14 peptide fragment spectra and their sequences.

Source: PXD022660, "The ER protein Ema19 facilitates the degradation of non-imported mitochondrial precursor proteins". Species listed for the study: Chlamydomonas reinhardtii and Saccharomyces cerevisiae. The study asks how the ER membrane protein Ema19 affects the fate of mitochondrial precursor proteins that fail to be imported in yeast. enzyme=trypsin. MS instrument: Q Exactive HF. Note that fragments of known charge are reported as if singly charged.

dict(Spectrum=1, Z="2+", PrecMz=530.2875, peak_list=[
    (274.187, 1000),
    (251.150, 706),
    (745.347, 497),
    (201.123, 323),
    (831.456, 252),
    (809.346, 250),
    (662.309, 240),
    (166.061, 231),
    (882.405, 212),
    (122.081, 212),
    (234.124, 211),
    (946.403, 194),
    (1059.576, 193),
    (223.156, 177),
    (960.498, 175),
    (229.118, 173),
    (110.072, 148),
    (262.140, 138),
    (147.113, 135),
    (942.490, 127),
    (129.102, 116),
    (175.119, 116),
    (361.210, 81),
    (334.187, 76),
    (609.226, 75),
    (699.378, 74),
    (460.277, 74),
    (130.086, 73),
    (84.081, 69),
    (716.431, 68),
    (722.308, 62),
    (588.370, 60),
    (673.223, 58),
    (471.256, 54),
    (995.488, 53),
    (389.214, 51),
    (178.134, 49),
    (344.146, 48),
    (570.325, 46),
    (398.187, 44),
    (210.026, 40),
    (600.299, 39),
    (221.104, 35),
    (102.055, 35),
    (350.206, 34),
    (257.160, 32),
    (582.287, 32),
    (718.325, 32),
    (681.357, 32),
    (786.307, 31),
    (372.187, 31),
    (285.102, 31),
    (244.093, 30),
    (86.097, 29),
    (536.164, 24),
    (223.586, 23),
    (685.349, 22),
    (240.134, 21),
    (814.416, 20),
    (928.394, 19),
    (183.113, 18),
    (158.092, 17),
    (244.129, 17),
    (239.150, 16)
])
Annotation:
y1 +K: 147.113
y2 +D: 262.140
y3 +V: 361.210
y4 +V: 460.277
y5 +K: 588.370
y6 +Q: 716.431
y7 +D: 831.456
y8 +E: 960.498
b2 +VE: 229.118
b3 +D: 344.146
b5 +QK: 600.299
y1-H2O: 129.102
y1-NH3: 130.086
y2-H2O: 244.129
y6-NH3^2: 350.206
y8-H2O: 942.490
b5-H2O: 582.287
b6-H2O: 681.357
a2: 201.123
int(DQK): 372.187
int(DQKV): 471.256
imm(K-NH3): 84.081
imm(E): 102.055
Ranking:
* VEDQKVVDK	very high, 99%
Bond coverage: 8 of 8; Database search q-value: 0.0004; Order not fixed by the main ion series: none

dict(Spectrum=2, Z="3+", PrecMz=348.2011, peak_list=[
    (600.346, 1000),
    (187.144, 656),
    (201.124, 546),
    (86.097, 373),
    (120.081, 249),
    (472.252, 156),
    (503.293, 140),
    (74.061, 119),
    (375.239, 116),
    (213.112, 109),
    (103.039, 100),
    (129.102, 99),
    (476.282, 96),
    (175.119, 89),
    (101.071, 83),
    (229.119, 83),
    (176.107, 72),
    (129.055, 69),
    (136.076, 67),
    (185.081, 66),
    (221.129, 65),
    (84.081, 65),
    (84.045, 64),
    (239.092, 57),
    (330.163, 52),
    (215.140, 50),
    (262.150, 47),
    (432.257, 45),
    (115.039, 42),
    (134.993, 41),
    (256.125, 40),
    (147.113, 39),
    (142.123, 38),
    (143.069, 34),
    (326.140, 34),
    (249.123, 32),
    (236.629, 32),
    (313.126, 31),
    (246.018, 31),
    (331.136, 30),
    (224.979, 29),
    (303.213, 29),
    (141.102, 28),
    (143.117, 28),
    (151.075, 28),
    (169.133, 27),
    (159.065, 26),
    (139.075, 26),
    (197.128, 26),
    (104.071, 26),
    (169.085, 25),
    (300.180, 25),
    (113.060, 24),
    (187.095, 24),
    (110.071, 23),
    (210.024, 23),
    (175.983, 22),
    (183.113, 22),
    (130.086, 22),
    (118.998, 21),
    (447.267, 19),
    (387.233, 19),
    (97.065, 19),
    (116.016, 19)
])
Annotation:
y1 +K: 147.113
y1^2: 74.061
y2 +R: 303.213
y3 +E: 432.257
y4 +A: 503.293
y5 +P: 600.346
b2 +TI: 215.140
b3 +D: 330.163
y1-H2O: 129.102
y1-NH3: 130.086
b2-H2O: 197.128
a2: 187.144
int(ID-CO): 201.124
int(ID): 229.119
imm(E-H2O): 84.045
imm(K-NH3): 84.081
imm(L/I): 86.097
Ranking:
* TIDIPAERK	very high, 99%
Bond coverage: 7 of 8; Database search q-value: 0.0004; Order not fixed by the main ion series: T1-I2

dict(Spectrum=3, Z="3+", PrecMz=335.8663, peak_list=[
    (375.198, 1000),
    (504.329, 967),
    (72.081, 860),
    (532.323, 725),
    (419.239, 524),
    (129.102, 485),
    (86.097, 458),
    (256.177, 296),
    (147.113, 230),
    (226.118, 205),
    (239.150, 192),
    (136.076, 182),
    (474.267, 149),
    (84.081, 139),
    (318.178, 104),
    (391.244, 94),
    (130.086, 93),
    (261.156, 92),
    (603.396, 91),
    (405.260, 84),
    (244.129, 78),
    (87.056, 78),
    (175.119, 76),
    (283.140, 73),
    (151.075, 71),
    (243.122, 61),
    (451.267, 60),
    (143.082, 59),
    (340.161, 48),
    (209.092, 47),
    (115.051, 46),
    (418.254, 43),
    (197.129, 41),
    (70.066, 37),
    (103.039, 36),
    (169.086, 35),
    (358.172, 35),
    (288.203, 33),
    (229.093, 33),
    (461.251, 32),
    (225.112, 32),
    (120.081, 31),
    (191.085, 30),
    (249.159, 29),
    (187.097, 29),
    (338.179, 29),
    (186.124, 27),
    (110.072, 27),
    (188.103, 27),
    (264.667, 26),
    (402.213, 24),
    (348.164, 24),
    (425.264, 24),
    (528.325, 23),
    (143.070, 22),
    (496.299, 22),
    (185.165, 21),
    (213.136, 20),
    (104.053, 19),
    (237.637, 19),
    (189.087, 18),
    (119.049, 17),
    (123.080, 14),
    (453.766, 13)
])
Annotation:
y1 +K: 147.113
y2 +N: 261.156
y3 +G: 318.178
y4 +G: 375.198
y4^2: 188.103
y5 +V: 474.267
y5^2: 237.637
b2 +VR: 256.177
b3 +Y: 419.239
b4 +L: 532.323
y1-H2O: 129.102
y1-NH3: 130.086
y2-NH3: 244.129
y4-NH3: 358.172
b2-NH3: 239.150
b2-NH3^2: 120.081
b3-NH3: 402.213
a3: 391.244
a4: 504.329
int(GG): 115.051
int(GGN): 229.093
imm(V): 72.081
imm(K-NH3): 84.081
imm(L/I): 86.097
imm(N): 87.056
imm(Y): 136.076
Ranking:
* VRYLVGGNK	very high, 99%
Bond coverage: 7 of 8; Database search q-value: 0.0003; Order not fixed by the main ion series: V1-R2

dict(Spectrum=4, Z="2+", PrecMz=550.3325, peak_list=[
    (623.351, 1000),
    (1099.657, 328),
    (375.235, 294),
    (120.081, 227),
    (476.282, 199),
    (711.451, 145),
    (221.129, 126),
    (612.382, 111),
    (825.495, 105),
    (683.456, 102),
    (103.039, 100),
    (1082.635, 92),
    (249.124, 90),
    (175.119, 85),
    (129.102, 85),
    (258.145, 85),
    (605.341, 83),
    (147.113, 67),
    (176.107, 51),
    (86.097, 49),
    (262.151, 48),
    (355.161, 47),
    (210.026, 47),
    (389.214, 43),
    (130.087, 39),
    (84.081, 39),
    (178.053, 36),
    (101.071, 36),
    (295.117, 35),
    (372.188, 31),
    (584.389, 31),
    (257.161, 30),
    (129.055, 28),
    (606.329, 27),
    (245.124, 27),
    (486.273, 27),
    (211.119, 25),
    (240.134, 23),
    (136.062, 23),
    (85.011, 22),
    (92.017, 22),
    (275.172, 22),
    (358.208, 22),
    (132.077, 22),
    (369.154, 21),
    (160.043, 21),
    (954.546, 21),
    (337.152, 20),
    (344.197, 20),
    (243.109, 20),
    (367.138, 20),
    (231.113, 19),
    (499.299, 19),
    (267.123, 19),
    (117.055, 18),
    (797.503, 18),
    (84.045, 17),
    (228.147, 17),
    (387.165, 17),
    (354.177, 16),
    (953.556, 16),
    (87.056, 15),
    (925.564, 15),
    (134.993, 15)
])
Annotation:
y1 +K: 147.113
y2 +Q: 275.172
y3 +N: 389.214
b2 +AR: 228.147
b5 +LGT: 499.299
b6 +L: 612.382
b7 +V: 711.451
b8 +N: 825.495
b9 +Q: 953.556
y1-H2O: 129.102
y1-NH3: 130.087
y2-H2O: 257.161
y2-NH3: 258.145
y3-NH3: 372.188
b2-NH3: 211.119
a6: 584.389
a7: 683.456
a8: 797.503
a9: 925.564
prec: 1099.657
imm(Q-NH3): 84.045
imm(K-NH3): 84.081
imm(L/I): 86.097
imm(N): 87.056
imm(Q): 101.071
Ranking:
* ARLGTLVNQK	very high, 99%
Bond coverage: 6 of 9; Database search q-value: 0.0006; Order not fixed by the main ion series: A1-R2, L3-T5

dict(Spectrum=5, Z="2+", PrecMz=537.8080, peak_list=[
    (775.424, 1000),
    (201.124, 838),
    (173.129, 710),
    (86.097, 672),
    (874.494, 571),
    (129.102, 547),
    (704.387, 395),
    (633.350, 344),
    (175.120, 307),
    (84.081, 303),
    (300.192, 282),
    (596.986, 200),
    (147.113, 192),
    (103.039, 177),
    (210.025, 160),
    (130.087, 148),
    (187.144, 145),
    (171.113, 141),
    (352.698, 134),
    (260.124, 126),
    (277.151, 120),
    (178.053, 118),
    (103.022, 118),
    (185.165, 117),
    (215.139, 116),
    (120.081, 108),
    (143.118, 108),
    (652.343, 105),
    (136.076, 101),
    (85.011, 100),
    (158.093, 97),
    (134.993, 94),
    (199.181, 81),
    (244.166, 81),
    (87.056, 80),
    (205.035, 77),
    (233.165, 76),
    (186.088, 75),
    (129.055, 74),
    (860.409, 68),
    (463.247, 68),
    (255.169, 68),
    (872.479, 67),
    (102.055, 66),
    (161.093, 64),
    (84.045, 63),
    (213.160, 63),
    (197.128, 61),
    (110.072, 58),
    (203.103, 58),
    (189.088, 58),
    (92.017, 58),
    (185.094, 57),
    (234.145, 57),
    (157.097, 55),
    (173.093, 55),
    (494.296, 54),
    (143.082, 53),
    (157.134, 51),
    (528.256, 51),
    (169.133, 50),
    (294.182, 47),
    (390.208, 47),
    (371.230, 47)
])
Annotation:
y1 +R: 175.120
y3 +C(cam)K: 463.247
y5 +GL: 633.350
y6 +A: 704.387
y6^2: 352.698
y7 +A: 775.424
y8 +V: 874.494
y9^2 +L: 494.296
b2 +SL: 201.124
b3 +V: 300.192
b4 +A: 371.230
y1-NH3: 158.093
a2: 173.129
int(AA): 143.082
int(VA-CO): 143.118
int(VA): 171.113
int(LV-CO): 185.165
int(LV): 213.160
imm(K-NH3): 84.081
imm(L/I): 86.097
Ranking:
* SLVAAGLC(cam)KR	very high, 99%
Bond coverage: 7 of 9; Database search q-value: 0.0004; Order not fixed by the main ion series: G6-L7, C8-K9

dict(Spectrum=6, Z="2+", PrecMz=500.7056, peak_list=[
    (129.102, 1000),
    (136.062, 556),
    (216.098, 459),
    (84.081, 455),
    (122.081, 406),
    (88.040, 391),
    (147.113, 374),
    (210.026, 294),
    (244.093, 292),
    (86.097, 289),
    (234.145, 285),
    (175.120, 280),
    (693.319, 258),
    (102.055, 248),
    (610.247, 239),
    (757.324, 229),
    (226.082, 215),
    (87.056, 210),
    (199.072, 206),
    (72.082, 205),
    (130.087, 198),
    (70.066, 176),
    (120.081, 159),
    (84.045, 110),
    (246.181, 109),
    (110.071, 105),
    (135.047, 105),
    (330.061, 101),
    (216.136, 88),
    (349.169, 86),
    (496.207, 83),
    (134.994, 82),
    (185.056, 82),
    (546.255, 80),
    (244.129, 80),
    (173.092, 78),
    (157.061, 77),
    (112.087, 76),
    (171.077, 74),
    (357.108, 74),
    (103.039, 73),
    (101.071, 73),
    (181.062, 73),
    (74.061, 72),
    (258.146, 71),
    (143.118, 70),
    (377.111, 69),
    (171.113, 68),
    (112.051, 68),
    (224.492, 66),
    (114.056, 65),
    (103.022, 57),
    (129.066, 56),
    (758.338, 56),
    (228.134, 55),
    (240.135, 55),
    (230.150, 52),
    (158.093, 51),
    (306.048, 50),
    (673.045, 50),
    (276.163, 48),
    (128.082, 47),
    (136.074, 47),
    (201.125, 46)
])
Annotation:
y1 +K: 147.113
y2 +S: 234.145
y3 +D: 349.169
y4 +M(ox): 496.207
y5 +N: 610.247
y6 +F: 757.324
b2 +NE: 244.093
y1-H2O: 129.102
y1-NH3: 130.087
y2-H2O: 216.136
y5-CH4SO: 546.255
y6-CH4SO: 693.319
b2-H2O: 226.082
a1: 87.056
a2: 216.098
int(NM(ox)D): 377.111
imm(E-H2O): 84.045
imm(K-NH3): 84.081
imm(D): 88.040
imm(E): 102.055
imm(F): 120.081
Ranking:
* NEFNM(ox)DSK	very high, 99%
Bond coverage: 6 of 7; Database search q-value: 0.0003; Order not fixed by the main ion series: N1-E2

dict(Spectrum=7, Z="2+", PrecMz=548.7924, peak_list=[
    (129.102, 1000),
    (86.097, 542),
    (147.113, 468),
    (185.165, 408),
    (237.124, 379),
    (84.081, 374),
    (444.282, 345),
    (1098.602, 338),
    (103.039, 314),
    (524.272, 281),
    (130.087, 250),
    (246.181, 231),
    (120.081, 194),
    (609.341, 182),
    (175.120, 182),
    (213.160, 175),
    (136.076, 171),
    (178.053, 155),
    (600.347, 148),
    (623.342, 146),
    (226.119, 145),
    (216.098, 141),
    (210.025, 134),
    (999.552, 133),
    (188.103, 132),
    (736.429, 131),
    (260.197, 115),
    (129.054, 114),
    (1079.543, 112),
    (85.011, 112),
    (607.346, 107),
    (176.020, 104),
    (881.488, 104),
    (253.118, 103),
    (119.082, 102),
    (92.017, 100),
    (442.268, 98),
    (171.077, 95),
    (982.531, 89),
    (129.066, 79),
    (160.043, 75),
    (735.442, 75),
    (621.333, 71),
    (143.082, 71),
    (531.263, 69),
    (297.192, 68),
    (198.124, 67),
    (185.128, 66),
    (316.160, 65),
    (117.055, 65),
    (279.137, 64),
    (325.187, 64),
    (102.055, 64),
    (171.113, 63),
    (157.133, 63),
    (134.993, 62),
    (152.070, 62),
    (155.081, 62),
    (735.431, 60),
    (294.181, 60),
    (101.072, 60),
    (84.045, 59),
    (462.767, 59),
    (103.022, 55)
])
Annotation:
y1 +K: 147.113
y2 +F: 294.181
y5 +PFA: 609.341
y8 +SGK: 881.488
y9 +T: 982.531
b2 +NT: 216.098
y1-H2O: 129.102
y1-NH3: 130.087
a2: 188.103
imm(K-NH3): 84.081
imm(F): 120.081
Ranking:
* NTSGKPFAFK	very high, 99%
Bond coverage: 5 of 9; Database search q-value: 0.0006; Order not fixed by the main ion series: S3-K5, P6-A8

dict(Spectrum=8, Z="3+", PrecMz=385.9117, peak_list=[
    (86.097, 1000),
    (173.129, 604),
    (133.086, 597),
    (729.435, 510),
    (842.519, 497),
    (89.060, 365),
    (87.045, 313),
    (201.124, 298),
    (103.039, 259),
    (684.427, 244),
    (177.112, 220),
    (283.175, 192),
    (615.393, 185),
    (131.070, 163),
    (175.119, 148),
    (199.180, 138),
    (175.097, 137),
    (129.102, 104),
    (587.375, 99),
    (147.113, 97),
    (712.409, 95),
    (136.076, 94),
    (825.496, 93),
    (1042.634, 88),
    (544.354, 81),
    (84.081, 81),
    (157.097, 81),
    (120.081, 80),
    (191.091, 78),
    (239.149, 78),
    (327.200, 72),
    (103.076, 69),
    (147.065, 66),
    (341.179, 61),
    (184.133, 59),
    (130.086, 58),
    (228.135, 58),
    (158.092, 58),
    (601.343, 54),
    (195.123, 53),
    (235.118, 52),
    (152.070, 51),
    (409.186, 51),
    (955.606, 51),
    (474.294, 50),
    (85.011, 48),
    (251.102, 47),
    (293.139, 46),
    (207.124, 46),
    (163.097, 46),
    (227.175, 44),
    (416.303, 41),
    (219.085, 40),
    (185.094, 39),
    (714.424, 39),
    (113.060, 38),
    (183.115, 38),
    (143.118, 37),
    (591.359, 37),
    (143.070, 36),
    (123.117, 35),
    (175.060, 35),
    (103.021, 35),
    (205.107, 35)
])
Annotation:
y1 +K: 147.113
y3 +LR: 416.303
y4 +Q: 544.354
y5 +A: 615.393
y6 +N: 729.435
y7 +L: 842.519
y8 +I: 955.606
y9 +S: 1042.634
b2 +LS: 201.124
y1-H2O: 129.102
y1-NH3: 130.086
y6-NH3: 712.409
y7-NH3: 825.496
b2-H2O: 183.115
a2: 173.129
int(IL-CO): 199.180
int(IL): 227.175
int(LN): 228.135
imm(K-NH3): 84.081
imm(L/I): 86.097
Ranking:
* LSILNAQLRK	very high, 99%
Bond coverage: 8 of 9; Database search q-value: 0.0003; Order not fixed by the main ion series: L8-R9

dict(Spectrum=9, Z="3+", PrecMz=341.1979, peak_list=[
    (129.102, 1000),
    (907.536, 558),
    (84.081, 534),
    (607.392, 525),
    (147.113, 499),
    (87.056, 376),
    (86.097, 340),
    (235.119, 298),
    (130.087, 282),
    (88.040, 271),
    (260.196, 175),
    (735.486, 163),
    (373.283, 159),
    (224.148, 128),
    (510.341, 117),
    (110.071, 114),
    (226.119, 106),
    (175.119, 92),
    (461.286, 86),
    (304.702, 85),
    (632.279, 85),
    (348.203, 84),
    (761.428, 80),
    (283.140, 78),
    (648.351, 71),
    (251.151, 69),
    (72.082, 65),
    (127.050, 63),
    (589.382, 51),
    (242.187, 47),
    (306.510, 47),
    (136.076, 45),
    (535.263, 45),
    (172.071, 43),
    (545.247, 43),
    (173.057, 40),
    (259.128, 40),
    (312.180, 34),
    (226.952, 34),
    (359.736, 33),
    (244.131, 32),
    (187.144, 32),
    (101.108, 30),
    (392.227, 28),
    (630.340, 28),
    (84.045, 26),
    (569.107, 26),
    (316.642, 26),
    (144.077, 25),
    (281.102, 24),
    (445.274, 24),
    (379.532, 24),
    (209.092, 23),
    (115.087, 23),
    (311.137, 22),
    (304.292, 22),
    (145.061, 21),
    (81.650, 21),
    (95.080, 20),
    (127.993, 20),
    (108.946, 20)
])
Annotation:
y1 +K: 147.113
y2 +L: 260.196
y3 +L: 373.283
y3^2: 187.144
y4 +H: 510.341
y5 +P: 607.392
y6 +K: 735.486
y8 +GD: 907.536
b2 +NG: 172.071
y1-H2O: 129.102
y1-NH3: 130.087
y2-H2O: 242.187
y6-NH3^2: 359.736
b6-NH3: 632.279
b6-NH3^2: 316.642
a1: 87.056
a2: 144.077
int(GD-CO): 145.061
int(GD): 173.057
int(PH): 235.119
int(DK): 244.131
int(HL): 251.151
int(PHL): 348.203
int(PHLL): 461.286
imm(K-NH3): 84.081
imm(L/I): 86.097
imm(D): 88.040
imm(K): 101.108
imm(H): 110.071
Ranking:
* NGDKPHLLK	very high, 99%
Bond coverage: 8 of 8; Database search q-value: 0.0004; Order not fixed by the main ion series: none

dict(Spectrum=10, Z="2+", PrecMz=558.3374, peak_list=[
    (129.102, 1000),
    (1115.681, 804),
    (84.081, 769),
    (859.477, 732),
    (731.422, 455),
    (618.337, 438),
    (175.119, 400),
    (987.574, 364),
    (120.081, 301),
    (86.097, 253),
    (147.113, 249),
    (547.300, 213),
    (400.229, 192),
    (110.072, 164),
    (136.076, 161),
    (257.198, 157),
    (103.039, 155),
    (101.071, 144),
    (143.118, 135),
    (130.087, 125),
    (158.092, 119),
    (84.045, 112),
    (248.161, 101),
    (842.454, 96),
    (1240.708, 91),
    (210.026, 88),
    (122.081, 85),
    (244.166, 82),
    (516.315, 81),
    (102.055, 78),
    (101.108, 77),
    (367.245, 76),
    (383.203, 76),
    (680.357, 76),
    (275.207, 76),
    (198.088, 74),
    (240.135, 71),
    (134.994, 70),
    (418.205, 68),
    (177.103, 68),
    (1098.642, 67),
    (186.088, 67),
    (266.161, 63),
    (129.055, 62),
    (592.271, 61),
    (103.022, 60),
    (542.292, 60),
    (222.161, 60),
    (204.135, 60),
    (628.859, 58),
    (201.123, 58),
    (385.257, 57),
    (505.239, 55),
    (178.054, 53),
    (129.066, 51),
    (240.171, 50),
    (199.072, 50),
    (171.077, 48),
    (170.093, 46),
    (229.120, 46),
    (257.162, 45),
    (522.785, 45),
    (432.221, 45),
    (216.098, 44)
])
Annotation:
y1 +R: 175.119
y3 +PQ: 400.229
y4 +F: 547.300
y5 +A: 618.337
y6 +I: 731.422
y7 +Q: 859.477
y8 +K: 987.574
b2 +KK: 257.198
b3 +Q: 385.257
y1-NH3: 158.092
y3-NH3: 383.203
y7-NH3: 842.454
b2-NH3: 240.171
b3-H2O: 367.245
a1: 101.108
imm(Q-NH3): 84.045
imm(K-NH3): 84.081
imm(L/I): 86.097
imm(Q): 101.071
imm(F): 120.081
Ranking:
* KKQIAFPQR	very high, 99%
Bond coverage: 7 of 8; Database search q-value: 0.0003; Order not fixed by the main ion series: P7-Q8

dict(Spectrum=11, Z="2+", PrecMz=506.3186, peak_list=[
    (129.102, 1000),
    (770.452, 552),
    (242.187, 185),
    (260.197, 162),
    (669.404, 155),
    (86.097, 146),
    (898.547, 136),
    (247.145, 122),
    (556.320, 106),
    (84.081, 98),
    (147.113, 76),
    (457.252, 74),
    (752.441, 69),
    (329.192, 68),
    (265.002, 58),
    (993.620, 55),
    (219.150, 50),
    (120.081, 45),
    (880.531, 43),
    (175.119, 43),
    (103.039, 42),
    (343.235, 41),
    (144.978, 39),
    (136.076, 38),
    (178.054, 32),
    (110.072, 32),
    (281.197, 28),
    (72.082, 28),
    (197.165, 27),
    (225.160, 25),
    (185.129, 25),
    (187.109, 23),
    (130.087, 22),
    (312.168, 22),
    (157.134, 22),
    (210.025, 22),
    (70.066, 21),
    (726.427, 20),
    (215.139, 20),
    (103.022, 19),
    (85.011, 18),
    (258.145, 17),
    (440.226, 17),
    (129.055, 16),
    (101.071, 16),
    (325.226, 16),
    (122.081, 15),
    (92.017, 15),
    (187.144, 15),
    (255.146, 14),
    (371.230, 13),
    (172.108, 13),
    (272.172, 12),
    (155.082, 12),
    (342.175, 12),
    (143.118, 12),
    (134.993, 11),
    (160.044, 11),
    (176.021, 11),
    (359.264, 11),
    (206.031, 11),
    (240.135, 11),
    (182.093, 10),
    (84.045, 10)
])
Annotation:
y1 +R: 175.119
y2 +P: 272.172
y3 +G: 329.192
y4 +Q: 457.252
y5 +V: 556.320
y6 +L: 669.404
y7 +T: 770.452
y8 +K: 898.547
b2 +LK: 242.187
b3 +T: 343.235
y2-NH3: 255.146
y3-NH3: 312.168
y4-NH3: 440.226
y7-H2O: 752.441
y8-H2O: 880.531
b2-NH3: 225.160
b3-H2O: 325.226
int(GP): 155.082
int(TL-CO): 187.144
int(TL): 215.139
imm(P): 70.066
imm(V): 72.082
imm(Q-NH3): 84.045
imm(K-NH3): 84.081
imm(L/I): 86.097
imm(Q): 101.071
Ranking:
* LKTLVQGPR	very high, 99%
Bond coverage: 8 of 8; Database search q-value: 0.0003; Order not fixed by the main ion series: none

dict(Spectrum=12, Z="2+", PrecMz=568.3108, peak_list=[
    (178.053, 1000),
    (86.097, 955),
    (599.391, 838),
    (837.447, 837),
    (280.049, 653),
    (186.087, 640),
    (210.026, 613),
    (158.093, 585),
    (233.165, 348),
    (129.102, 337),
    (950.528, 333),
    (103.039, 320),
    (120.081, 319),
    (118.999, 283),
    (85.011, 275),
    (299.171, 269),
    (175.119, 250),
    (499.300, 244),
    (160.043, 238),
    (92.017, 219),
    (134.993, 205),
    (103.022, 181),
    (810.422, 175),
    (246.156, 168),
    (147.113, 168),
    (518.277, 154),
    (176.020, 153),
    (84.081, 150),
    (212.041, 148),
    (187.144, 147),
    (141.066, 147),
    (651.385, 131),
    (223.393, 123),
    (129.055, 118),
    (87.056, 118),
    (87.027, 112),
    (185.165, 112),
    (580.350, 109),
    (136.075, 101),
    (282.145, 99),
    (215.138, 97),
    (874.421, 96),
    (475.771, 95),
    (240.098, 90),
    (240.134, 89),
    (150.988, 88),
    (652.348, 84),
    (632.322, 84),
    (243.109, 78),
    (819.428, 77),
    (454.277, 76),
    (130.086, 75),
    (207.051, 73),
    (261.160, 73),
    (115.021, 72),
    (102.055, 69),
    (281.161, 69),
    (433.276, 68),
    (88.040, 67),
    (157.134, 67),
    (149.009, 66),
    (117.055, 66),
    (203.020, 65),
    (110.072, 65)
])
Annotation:
y1 +K: 147.113
y4 +GTK: 433.276
y5 +F: 580.350
y6 +A: 651.385
y8 +GE: 837.447
y9 +L: 950.528
y9^2: 475.771
b2 +NA: 186.087
b3 +L: 299.171
y1-H2O: 129.102
y1-NH3: 130.086
y8-H2O: 819.428
b3-H2O: 281.161
b3-NH3: 282.145
a1: 87.056
a2: 158.093
imm(K-NH3): 84.081
imm(L/I): 86.097
imm(E): 102.055
imm(F): 120.081
Ranking:
* NALGEAFGTKK	very high, 99%
Bond coverage: 6 of 10; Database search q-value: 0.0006; Order not fixed by the main ion series: N1-A2, G4-E5, G8-K10

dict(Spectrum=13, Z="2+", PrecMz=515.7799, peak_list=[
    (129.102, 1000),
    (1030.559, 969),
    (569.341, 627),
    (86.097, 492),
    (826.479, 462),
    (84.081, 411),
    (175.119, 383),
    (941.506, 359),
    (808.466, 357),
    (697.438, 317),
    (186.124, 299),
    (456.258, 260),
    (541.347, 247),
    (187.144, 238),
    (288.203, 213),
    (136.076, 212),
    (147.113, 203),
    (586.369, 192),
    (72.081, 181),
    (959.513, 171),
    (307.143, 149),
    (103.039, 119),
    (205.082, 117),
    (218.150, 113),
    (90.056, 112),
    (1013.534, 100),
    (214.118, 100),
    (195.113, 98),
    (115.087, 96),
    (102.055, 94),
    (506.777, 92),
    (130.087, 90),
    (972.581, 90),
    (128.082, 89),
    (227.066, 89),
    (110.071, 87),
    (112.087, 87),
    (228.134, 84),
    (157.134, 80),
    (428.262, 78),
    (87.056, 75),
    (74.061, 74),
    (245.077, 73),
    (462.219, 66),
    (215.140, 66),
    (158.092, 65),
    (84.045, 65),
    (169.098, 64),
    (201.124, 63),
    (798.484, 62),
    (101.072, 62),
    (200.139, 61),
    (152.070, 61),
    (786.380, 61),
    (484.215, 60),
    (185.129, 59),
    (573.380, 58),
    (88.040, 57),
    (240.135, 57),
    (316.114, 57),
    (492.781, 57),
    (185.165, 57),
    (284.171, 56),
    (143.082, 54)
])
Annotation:
y1 +A: 90.056
y2 +D: 205.082
y4 +KE: 462.219
b4: 456.258
b5 +L: 569.341
b6 +K: 697.438
b7 +E: 826.479
b8 +D: 941.506
y3-H2O: 316.114
b7-H2O: 808.466
a4: 428.262
a5: 541.347
a7: 798.484
prec-H2O^2: 506.777
prec: 1030.559
imm(E-H2O): 84.045
imm(K-NH3): 84.081
imm(L/I): 86.097
imm(D): 88.040
imm(E): 102.055
imm(R-NH3): 112.087
Ranking:
* RDALLKEDA	very high, 98%
Bond coverage: 5 of 8; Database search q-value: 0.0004; Order not fixed by the main ion series: R1-L4

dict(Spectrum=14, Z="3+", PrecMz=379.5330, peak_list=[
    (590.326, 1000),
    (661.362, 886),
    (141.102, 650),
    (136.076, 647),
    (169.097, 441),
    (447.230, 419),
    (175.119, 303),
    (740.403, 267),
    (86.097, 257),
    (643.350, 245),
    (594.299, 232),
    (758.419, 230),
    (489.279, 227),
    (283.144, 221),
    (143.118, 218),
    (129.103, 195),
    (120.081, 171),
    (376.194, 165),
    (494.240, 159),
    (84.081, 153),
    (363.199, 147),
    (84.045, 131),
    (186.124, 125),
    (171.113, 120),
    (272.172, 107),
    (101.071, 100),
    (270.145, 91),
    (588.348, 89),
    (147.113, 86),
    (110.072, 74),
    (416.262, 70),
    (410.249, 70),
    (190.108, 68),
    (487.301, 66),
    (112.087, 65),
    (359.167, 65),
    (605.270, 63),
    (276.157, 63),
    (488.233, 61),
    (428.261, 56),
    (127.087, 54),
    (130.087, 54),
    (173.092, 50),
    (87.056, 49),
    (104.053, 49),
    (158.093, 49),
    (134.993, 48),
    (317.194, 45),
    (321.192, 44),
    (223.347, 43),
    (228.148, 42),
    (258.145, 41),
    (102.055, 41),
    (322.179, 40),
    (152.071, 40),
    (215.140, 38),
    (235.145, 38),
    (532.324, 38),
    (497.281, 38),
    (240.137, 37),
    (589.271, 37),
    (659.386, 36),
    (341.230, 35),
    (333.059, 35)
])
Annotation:
y1 +R: 175.119
y3 +ST: 363.199
y4 +M: 494.240
b2 +RA: 228.148
b3 +L: 341.230
b4 +S: 428.261
b6 +SQ: 643.350
b6^2: 322.179
y1-NH3: 158.093
y5-NH3: 605.270
b4-H2O: 410.249
b5-H2O: 497.281
imm(Q-NH3): 84.045
imm(L/I): 86.097
imm(Q): 101.071
imm(M): 104.053
imm(R-NH3): 112.087
Ranking:
* RALSSQMSTR	very high, 99%
Bond coverage: 6 of 9; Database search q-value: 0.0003; Order not fixed by the main ion series: R1-A2, S5-Q6, S8-T9